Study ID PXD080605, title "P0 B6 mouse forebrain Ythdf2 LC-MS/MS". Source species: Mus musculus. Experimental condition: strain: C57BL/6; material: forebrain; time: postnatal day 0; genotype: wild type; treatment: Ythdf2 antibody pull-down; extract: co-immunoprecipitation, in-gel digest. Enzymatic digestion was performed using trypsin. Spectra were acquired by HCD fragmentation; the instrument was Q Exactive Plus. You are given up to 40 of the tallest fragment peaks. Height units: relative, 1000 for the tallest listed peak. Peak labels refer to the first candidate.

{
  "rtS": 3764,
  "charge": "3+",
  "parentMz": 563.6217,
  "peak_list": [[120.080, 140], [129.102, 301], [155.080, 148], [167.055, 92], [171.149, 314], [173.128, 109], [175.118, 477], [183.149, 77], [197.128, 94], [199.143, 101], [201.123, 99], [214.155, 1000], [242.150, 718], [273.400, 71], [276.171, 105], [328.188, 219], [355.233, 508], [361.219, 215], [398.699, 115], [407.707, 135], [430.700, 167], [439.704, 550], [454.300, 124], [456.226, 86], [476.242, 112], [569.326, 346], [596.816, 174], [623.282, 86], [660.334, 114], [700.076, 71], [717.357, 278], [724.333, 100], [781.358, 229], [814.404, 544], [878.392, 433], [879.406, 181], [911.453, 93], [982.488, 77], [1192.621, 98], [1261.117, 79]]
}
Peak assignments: 175.118 -> y1 +R | 361.219 -> y3 +SV | 476.242 -> y4 +D | 623.282 -> y5 +M(ox) | 724.333 -> y6 +T | 781.358 -> y7 +G | 878.392 -> y8 +P | 439.704 -> y8(2+) | 242.150 -> b2 +(cam)-AI | 355.233 -> b3 +L | 454.300 -> b4 +V | 569.326 -> b5 +D | 660.334 -> y6-CH4SO | 814.404 -> y8-CH4SO | 407.707 -> y8-CH4SO(2+) | 430.700 -> y8-H2O(2+) | 214.155 -> a2 | 155.080 -> PG internal | 328.188 -> LVD internal
Candidate: (cam)-AILVDLEPGTM(ox)DSVR
Assignment confidence: 0.75
Lower-ranked matches: none of these, probability 0.25